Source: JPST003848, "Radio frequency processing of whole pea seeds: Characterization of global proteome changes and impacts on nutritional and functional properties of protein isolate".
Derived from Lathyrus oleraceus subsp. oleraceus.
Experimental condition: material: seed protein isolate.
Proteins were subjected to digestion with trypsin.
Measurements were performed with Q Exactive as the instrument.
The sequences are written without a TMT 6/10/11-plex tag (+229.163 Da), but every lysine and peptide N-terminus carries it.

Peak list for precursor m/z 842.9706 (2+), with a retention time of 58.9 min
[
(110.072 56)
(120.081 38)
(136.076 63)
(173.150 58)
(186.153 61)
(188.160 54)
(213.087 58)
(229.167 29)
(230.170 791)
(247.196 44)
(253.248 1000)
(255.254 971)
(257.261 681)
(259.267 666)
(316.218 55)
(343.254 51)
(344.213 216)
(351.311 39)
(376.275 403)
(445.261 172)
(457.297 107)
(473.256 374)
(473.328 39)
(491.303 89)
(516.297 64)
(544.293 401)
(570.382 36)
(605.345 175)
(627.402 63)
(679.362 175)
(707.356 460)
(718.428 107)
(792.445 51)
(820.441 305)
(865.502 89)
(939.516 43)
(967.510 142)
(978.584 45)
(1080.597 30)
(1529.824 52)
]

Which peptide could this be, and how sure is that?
{"NEAYLFINDK": "99%"}

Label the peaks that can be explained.
120.081: imm F
136.076: imm Y
230.170: tag ion
316.218: a1
344.213: b1
376.275: y1
445.261: a2
473.256: b2
491.303: y2
516.297: a3
544.293: b3
605.345: y3
679.362: a4
707.356: b4
718.428: y4
792.445: a5
820.441: b5
865.502: y5
939.516: a6
967.510: b6
978.584: y6
1080.597: b7

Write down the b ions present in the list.
b1, b2, b3, b4, b5, b6 and b7.

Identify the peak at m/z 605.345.
Identity of m/z 605.345: y3 - the last 3 residues (NDK), charge 1+.

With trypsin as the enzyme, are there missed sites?
Zero missed sites.